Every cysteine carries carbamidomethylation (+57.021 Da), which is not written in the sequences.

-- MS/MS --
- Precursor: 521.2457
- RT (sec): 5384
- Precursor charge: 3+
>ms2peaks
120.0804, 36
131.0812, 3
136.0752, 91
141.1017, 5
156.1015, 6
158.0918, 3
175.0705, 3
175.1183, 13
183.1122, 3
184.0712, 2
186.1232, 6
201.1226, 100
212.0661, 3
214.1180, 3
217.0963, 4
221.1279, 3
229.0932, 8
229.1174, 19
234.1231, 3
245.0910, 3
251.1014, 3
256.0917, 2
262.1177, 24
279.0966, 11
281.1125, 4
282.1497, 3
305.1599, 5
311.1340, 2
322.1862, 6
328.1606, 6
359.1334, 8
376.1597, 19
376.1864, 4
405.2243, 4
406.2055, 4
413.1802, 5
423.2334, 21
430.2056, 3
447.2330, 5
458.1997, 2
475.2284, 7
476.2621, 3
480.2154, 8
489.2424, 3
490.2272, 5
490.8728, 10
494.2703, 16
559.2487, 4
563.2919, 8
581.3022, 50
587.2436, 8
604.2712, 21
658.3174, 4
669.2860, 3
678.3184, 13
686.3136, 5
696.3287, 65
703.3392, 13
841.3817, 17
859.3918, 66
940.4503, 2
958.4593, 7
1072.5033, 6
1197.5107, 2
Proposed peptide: DIFNNVYDSATFR [confident]
Calculated mass: 1560.7209 Da; Precursor mass error: -3.6 ppm; Cleavages seen: 11 of 12
Matched peaks: [(120.08, "F immonium"), (136.08, "Y immonium"), (158.09, "y1-NH3"), (175.12, "y1"), (186.12, "internal-NV-CO"), (201.12, "a2"), (214.12, "internal-NV"), (229.09, "internal-NN"), (229.12, "b2"), (234.12, "internal-FN-CO"), (251.10, "internal-YD-CO"), (262.12, "internal-FN"), (279.10, "internal-YD"), (282.15, "y5-H2O^2"), (305.16, "y2-NH3"), (322.19, "y2"), (328.16, "internal-NNV"), (376.16, "internal-FNN"), (376.19, "b3"), (405.22, "y3-H2O"), (406.21, "y3-NH3"), (423.23, "y3"), (475.23, "internal-FNNV"), (476.26, "y4-H2O"), (489.24, "internal-IFNN"), (490.23, "b4"), (494.27, "y4"), (563.29, "y5-H2O"), (581.30, "y5"), (587.24, "b5-NH3"), (604.27, "b5"), (678.32, "y6-H2O"), (686.31, "b6-NH3"), (696.33, "y6"), (703.34, "b6"), (841.38, "y7-H2O"), (859.39, "y7"), (940.45, "y8-H2O"), (958.46, "y8"), (1072.50, "y9")]

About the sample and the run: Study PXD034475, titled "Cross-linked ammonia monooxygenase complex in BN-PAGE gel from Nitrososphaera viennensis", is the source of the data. Taxonomy: Nitrososphaera viennensis EN76. Sample conditions: strain: EN76; material: membrane protein complex (ammonia monooxygenase band); treatment: DSSO cross-linking; medium: freshwater medium with ammonium chloride and pyruvate, continuous culture; extract: DDM membrane extract, BN-PAGE band 7. Proteins were cut into peptides with trypsin. Setup: Q Exactive HF, HCD.